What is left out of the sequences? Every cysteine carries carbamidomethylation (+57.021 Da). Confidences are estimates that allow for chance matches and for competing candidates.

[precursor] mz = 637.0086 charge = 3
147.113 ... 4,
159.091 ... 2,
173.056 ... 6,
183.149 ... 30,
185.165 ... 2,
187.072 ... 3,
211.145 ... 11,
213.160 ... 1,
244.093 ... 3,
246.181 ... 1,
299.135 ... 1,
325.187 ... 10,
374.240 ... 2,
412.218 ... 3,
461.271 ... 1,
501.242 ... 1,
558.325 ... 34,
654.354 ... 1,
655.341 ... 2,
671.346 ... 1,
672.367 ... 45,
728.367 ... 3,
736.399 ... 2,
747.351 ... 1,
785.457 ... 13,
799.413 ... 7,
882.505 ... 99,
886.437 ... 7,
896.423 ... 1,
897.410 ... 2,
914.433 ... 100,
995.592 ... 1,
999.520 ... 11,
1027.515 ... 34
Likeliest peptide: DGATRLNGEIPINPSGGLK - 99%
PTMs: none | Calculated monoisotopic mass: 1908.0065 Da | Error: -1.3 ppm | Matched intensity: 96% | Backbone bonds with an ion: 12 of 18 | Neutral mass: 1908.004 Da
Fragment ions: 914.433 is b9, 882.505 is y9, 672.367 is y7, 1027.515 is b10, 558.325 is y6, 183.149 is internal IP-CO, 785.457 is y8, 999.520 is a10, 211.145 is internal IP, 325.187 is internal PIN, 886.437 is a9, 173.056 is b2, 147.113 is y1, 187.072 is internal GE, 412.218 is internal INPS, 728.367 is b7, 244.093 is b3, 897.410 is b9-NH3, 655.341 is y7-NH3, 374.240 is y4, 461.271 is y5, 995.592 is y10, 501.242 is b5, 654.354 is y7-H2O, 299.135 is internal NPS, 896.423 is b9-H2O

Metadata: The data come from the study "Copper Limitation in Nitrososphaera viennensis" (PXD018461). Species: Nitrososphaera viennensis EN76. Sample details: strain: EN76; material: cells; treatment: copper limitation (TETA chelator); time: 13 days; extract: TRIzol protein extract. Proteolysis: trypsin. Instrument used: Q Exactive Plus. Multiply charged fragments may be listed at their singly charged m/z, since the data were charge-deconvoluted.